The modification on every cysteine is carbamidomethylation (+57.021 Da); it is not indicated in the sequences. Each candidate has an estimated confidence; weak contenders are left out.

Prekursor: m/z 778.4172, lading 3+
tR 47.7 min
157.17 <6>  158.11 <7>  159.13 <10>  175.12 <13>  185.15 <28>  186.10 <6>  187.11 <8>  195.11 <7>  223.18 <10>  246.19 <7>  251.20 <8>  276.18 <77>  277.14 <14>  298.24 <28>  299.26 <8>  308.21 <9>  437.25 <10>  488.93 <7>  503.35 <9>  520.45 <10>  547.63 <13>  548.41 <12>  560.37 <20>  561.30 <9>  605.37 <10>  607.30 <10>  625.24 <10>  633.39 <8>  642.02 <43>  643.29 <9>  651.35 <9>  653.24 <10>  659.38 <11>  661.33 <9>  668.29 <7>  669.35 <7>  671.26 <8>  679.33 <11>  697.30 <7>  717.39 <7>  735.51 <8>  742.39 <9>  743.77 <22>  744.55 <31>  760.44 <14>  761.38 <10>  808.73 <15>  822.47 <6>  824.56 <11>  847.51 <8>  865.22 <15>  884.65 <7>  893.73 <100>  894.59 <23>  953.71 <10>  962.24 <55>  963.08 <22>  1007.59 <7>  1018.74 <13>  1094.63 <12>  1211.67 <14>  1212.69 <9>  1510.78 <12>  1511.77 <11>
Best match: LALLHGLEPVANETAQERDTR 0.99
Modifications: none | Chemical formula: C99H165N31O34 | Explained intensity: 52% | Backbone bonds with an ion: 10 of 20 | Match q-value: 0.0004 | Protein: Uncharacterized protein (30M24.380, Q586P5) | Protein positions: 547-567 | Organism: Trypanosoma brucei | Measured neutral mass: 2332.230 Da | Order taken from the database: L1-A2, P9-E13, T14-D19
Peaks accounted for:
- 175.12: y(1) +R
- 276.18: y(2) +T
- 488.93: y(8)++
- 743.77: y(13)++
- 808.73: y(14)++ +E
- 865.22: y(15)++ +L
- 893.73: y(16)++ +G
- 962.24: y(17)++ +H
- 642.02: y(17)+++
- 1018.74: y(18)++ +L
- 717.39: y(19)+++ +L
- 185.15: b(2) +LA
- 298.24: b(3) +L
- 605.37: b(6) +LHG
- 847.51: b(8) +LE
- 158.11: y(1)-NH3
- 659.38: y(5)-NH3
- 884.65: y(16)-H2O++
- 1211.67: b(12)-NH3
- 679.33: b(13)++ or y(18)+++
- 1212.69: b(12)-NH3 isotope

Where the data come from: Species sampled: Trypanosoma brucei. Experimental condition: strain: procyclic form 29-13; material: mitochondrial extract; extract: streptavidin pulldown of biotinylated proteins; genotype: RESC8-TurboID, RESC14 RNAi. Enzymatic digestion was performed using trypsin. Setup: Orbitrap Fusion Lumos, HCD. Expect fragment mass errors of up to 0.5 m/z.